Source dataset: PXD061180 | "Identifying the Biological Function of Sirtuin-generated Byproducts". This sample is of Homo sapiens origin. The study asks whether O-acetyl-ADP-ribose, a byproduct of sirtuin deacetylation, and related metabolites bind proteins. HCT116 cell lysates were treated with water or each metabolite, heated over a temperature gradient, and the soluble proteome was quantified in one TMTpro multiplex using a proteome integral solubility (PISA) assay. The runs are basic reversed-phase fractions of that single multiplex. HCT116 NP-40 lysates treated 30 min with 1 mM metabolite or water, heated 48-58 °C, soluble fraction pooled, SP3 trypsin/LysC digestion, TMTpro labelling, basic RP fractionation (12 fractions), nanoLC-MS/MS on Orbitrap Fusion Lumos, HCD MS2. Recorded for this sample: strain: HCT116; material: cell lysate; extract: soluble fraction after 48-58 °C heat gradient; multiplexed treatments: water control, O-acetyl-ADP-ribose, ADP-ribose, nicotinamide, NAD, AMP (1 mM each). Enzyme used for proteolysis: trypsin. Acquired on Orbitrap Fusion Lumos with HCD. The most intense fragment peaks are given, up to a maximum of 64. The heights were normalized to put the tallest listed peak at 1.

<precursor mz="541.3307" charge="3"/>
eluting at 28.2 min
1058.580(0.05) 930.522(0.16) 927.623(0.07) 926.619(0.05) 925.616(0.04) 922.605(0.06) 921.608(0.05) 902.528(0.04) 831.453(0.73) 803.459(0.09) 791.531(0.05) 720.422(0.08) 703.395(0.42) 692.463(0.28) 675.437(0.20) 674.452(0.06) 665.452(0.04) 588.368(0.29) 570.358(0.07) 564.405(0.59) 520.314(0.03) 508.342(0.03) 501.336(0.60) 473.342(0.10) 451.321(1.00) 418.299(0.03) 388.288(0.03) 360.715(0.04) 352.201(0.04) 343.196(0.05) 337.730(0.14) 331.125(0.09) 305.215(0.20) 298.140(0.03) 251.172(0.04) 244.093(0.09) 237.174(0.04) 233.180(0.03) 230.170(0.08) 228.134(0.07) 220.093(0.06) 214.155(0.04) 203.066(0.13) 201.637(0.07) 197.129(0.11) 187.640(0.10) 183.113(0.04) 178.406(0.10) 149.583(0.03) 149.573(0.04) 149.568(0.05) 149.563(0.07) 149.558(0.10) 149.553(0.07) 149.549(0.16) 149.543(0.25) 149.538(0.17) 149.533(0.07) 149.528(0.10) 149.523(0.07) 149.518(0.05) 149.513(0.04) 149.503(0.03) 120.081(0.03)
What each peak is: y1 +K[TMTpro] (451.321); y2 +I (564.405); y3 +Q (692.463); y4 +V (791.531); b2 +[TMTpro]-PV (501.336); b3 +S (588.368); b4 +D (703.395); b5 +Q (831.453); b6 +V (930.522); b7 +Q (1058.580); y3-18 (674.452); y3-17 (675.437); b3-18 (570.358); a2 (473.342); a5 (803.459); a6 (902.528); internal SD (203.066); internal QV (228.134); internal DQ (244.093); internal SDQ (331.125); whole tag (305.215)
Potential peptides:
1. [TMTpro]-PVSDQVQIK[TMTpro], 99%
Mods: a TMTpro tag on the N-terminus and a TMTpro tag on K9
Elemental formula: C60[13C]14H126N14[15N]4O21
Theoretical neutral mass: 1620.9696 Da
Precursor mass error: +0.4 ppm
Backbone bonds with an ion: 7 of 8
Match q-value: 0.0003
Protein match: PAT complex subunit CCDC47 (CCDC47, Q96A33)
Residues: 240-248
Order not shown by the fragments: P1-V2